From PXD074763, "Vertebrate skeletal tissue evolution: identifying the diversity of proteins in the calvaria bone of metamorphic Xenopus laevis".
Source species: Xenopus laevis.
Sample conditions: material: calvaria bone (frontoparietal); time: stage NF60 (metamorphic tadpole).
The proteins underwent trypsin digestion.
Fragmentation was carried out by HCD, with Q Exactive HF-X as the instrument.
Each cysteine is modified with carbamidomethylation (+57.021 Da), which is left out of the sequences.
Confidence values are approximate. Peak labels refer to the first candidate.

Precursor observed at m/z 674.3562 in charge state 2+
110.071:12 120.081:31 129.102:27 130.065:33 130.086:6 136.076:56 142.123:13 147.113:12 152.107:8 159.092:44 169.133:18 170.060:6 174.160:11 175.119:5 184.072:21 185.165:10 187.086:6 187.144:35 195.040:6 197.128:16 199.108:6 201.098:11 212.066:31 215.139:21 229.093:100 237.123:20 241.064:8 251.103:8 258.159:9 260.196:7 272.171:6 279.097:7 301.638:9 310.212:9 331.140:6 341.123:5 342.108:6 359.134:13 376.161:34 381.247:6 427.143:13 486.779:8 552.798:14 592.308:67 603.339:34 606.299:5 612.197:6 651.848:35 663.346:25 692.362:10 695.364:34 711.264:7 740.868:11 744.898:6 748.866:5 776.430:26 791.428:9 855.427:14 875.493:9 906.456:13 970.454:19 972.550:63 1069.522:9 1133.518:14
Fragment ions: y1 +K = 147.113, y5 = 592.308, y6 +A = 663.346, y7 +L = 776.430, y8 +V = 875.493, y9 +P = 972.550, y9(2+) = 486.779, b2 +NN = 229.093, b3 +F = 376.161, y1-H2O = 129.102, y1-NH3 = 130.086, b2-NH3 = 212.066, b3-NH3 = 359.134, a2 = 201.098, PVL internal = 310.212, PVLA internal = 381.247, F immonium = 120.081
Peptide: NNFPVLAPNSFK
Confidence: 99%
Competing matches: none
Elemental formula: C63H94N16O17 | Theoretical neutral mass: 1346.6983 Da | Explained intensity: 41% | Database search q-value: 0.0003 | Order not fixed by the main ion series: P8-F11